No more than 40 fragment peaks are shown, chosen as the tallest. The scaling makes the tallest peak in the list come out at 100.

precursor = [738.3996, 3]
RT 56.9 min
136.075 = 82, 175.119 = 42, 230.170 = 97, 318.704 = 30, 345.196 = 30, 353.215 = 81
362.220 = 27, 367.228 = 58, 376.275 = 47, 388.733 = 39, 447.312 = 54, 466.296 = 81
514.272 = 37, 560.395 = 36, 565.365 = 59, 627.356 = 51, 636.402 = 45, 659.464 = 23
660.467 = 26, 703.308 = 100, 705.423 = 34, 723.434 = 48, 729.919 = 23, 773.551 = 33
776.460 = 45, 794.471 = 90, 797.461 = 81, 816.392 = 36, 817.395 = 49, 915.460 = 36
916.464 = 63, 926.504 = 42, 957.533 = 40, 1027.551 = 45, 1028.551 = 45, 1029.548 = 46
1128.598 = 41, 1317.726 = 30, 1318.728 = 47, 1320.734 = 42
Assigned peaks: y1 +R (175.12), y4 +TTH (514.27), y5 +L (627.36), y7 +GI (797.46), y8 +E (926.50), y9 +T (1027.55), y10 +T (1128.60), b1 +(tmt)-H (367.23), b2 +V (466.30), b3 +V (565.37), b4 +A (636.40), b4^2+ (318.70), b5 +S (723.43), b5^2+ (362.22), b6 +A (794.47), b7 +Y (957.53), b5-18 (705.42), b5-18^2+ (353.22), b6-18 (776.46), b6-18^2+ (388.73), Imm-Y (136.08), intact tag (230.17)
Peptide candidates:
#1 (tmt)-HVVASAYQTTEGILTTHR	99%
Molecular formula: C94[13C]4H158N27[15N]O30
Calculated monoisotopic mass: 2212.1803 Da
Mass error: -1.5 ppm
Cleavages seen: 14 of 17
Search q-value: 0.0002
Protein match: EG:100G10.7 protein (Spg7, O76867)
Location: 744-761
Measured neutral mass: 2212.177 Da
Residues the ladder does not order: G12-I13, T15-H17
Likely interfering peptide: (tmt)-DNEDIVIAK(tmt) [z=2] - y1 (376.28), y2 (447.31), y3 (560.40), y4 (659.46), b4 (703.31), b5 (816.39), b6 (915.46), b7 (1028.55)

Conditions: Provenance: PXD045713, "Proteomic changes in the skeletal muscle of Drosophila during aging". organism=Drosophila melanogaster. Sample details: run type: fraction series; strain: w1118; material: thorax (skeletal muscle), male; mixed conditions: age 1 week and 8 weeks; fraction: 2. Enzyme: trypsin. Setup: Orbitrap Fusion, HCD.